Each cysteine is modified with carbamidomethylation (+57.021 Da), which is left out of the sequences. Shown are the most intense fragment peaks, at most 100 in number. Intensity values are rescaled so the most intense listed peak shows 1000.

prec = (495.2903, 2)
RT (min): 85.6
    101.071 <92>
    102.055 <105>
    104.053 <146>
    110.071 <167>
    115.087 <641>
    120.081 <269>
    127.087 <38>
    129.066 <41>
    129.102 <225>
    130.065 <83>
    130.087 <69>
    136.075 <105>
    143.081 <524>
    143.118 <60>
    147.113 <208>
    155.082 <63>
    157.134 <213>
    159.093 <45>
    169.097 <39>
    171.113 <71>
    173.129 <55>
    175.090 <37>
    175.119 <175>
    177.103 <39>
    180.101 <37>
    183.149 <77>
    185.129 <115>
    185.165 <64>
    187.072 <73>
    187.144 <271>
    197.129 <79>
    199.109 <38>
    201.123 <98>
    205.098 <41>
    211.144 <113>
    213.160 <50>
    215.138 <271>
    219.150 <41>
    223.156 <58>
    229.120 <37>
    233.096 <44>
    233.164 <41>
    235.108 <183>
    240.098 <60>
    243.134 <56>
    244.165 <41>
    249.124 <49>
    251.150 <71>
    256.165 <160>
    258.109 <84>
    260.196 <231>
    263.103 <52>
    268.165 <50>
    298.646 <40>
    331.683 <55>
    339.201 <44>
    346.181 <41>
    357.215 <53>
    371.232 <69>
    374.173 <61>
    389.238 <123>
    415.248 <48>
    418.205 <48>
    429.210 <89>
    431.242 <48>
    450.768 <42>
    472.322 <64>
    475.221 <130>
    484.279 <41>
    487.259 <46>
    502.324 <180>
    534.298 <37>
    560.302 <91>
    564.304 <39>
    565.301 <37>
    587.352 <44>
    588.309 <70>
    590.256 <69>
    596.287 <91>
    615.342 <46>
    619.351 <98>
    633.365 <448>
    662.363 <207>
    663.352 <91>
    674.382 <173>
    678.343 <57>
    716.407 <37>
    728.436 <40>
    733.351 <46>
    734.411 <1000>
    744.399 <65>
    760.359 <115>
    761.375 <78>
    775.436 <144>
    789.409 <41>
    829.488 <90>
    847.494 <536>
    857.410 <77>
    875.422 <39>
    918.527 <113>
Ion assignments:
mz,ion
147.113,y1
260.196,y2
389.238,y3
502.324,y4
633.365,y5
734.411,y6
847.494,y7
918.527,y8
143.081,b2
256.165,b3
357.215,b4
129.102,y1-H2O
130.087,y1-NH3
371.232,y3-H2O
716.407,y6-H2O
829.488,y7-H2O
415.248,y7-H2O 2+
450.768,y8-H2O 2+
339.201,b4-H2O
115.087,a2
157.134,internal AL-CO
185.129,internal AL
187.144,internal LT-CO
197.129,internal LT-H2O
205.098,internal TM-CO
215.138,internal LT
233.096,internal TM
243.134,internal IE
346.181,internal LTM
374.173,internal MIE
475.221,internal TMIE
487.259,internal MIEL
102.055,Imm-E
104.053,Imm-M
Best match: AALTMIELK
Estimated confidence: 99%
Modified residues: none; Theoretical neutral mass: 988.5627 Da; Share of listed intensity explained: 57%; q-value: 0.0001; Stretches of unproven order: none

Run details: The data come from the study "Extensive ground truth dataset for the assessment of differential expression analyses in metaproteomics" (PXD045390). Protease for the digest: trypsin. Recorded with HCD fragmentation (instrument: Orbitrap Exploris 480).